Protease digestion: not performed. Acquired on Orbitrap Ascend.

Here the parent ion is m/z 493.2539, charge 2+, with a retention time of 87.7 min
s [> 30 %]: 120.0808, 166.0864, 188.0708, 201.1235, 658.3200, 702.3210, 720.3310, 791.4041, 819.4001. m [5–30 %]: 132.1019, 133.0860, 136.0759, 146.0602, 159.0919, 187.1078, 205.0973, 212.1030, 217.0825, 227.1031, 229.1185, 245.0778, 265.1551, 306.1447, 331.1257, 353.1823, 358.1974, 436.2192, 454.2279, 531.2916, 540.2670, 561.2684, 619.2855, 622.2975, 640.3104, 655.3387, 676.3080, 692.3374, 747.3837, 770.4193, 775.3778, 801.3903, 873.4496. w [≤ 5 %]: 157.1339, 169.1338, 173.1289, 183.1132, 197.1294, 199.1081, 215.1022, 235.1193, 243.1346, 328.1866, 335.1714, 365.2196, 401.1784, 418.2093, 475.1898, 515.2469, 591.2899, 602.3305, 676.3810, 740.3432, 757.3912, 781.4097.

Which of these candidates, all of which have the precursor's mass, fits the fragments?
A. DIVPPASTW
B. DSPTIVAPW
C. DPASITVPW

A.

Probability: 99%
Fragment annotation: imm. W at 159.0919, a2 at 201.1235, y1 at 205.0973, b2 at 229.1185, y2 at 306.1447, b3 at 328.1866, internal PPAS at 353.1823, internal VPPA at 365.2196, internal PPAST at 454.2279, y5 at 561.2684, y6-H2O at 640.3104, y6 at 658.3200, y7 at 757.3912, b8 at 781.4097